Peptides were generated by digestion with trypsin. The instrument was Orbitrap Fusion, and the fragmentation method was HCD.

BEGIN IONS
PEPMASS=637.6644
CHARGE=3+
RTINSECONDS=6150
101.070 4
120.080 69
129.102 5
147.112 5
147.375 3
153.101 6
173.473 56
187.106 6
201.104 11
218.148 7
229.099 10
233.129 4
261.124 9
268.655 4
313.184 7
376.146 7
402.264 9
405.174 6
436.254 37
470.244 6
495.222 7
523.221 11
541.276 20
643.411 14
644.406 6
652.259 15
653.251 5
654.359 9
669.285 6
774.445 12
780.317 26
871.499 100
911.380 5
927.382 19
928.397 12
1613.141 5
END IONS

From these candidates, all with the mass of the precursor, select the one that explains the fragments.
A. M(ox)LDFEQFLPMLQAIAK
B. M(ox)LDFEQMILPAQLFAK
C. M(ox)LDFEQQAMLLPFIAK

Chosen: A (M(ox)LDFEQFLPMLQAIAK).

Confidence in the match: 99%
Interpreted peaks: y1 = 147.112, y2 = 218.148, y4 = 402.264, y6 = 643.411, y7 = 774.445, y8 = 871.499, y8 2+ = 436.254, b2 = 261.124, b3 = 376.146, b4 = 523.221, b5 = 652.259, b6 = 780.317, b7 = 927.382, y1-H2O = 129.102, a2 = 233.129, a4 = 495.222, int(PM-CO) = 201.104, int(PM) = 229.099, int(LQA) = 313.184, int(FEQ) = 405.174, int(PMLQA) = 541.276, int(PMLQAI) = 654.359, imm(Q) = 101.070, imm(F) = 120.080